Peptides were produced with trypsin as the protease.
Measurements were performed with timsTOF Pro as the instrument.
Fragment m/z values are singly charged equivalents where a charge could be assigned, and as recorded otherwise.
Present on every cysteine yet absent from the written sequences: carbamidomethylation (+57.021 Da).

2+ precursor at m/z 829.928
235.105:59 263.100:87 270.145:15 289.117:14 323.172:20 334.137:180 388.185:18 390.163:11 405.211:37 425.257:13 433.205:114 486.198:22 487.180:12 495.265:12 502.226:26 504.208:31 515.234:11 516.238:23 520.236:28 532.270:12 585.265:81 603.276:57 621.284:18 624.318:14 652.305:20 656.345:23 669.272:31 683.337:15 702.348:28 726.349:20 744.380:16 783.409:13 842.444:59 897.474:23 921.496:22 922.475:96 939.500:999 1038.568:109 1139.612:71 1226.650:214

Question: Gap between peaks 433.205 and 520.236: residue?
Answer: Delta = 87.031; match: serine (S) (residue mass 87.032).

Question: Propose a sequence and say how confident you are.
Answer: DFAVSTVPVSGSSHLR
Confidence in the match: secure

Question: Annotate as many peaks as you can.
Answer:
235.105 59 a2
263.100 87 b2
270.145 15 unassigned
289.117 14 unassigned
323.172 20 unassigned
334.137 180 b3
388.185 18 unassigned
390.163 11 unassigned
405.211 37 a4
425.257 13 y3
433.205 114 b4
486.198 22 unassigned
487.180 12 unassigned
495.265 12 y4-NH3
502.226 26 b5-H2O
504.208 31 unassigned
515.234 11 unassigned
516.238 23 unassigned
520.236 28 b5
532.270 12 unassigned
585.265 81 unassigned
603.276 57 b6-H2O
621.284 18 b6
624.318 14 unassigned
652.305 20 unassigned
656.345 23 y6
669.272 31 unassigned
683.337 15 unassigned
702.348 28 b7-H2O
726.349 20 y7-NH3
744.380 16 unassigned
783.409 13 unassigned
842.444 59 y8
897.474 23 unassigned
921.496 22 y9-H2O
922.475 96 y9-NH3
939.500 999 y9
1038.568 109 y10
1139.612 71 y11
1226.650 214 y12

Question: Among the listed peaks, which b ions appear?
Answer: b2, b3, b4, b5 and b6.